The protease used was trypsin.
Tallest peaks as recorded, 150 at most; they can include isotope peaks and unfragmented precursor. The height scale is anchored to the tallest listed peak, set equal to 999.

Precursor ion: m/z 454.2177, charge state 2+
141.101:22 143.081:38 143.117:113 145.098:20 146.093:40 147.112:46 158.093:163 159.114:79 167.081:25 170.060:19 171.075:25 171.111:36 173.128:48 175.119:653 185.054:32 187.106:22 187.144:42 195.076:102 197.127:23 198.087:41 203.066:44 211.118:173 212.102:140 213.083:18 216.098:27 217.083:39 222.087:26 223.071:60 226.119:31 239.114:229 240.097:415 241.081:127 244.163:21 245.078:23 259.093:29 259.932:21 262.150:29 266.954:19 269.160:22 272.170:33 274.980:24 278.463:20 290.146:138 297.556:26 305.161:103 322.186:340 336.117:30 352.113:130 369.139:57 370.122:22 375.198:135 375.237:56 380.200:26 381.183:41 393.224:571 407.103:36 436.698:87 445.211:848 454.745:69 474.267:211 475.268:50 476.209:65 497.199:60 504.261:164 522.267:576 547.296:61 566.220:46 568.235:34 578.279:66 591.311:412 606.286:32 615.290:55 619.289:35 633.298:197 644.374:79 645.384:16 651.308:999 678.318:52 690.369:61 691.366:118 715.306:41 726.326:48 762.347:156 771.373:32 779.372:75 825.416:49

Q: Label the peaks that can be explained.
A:
175.12	y1+ +R
322.19	y2+ +F
393.22	y3+ +A
522.27	y4+ +E
651.31	y5+ +E
779.37	y6+ +Q
158.09	y1-NH3+
305.16	y2-NH3+
504.26	y4-H2O+
633.30	y5-H2O+
762.35	y6-NH3+
381.18	y6-H2O++
239.11	b2-H2O+
240.10	b2-NH3+
369.14	b3-NH3+
497.20	b4-H2O+
568.24	b5-H2O+
715.31	b6-H2O+
445.21	p-H2O++
241.08	int. EE-H2O
259.09	int. EE

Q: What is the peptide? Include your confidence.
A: QQEEAFR (almost certain, 99%)

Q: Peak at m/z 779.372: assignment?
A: Peak at m/z 779.372, assigned y6+: the last 6 residues (QEEAFR), charge 1+.

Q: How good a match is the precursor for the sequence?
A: Error +1.4 ppm vs. calculated m/z 454.2170.

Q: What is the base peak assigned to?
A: The annotation at m/z 651.308 is y5+, which stands for the last 5 residues (EEAFR), charge 1+.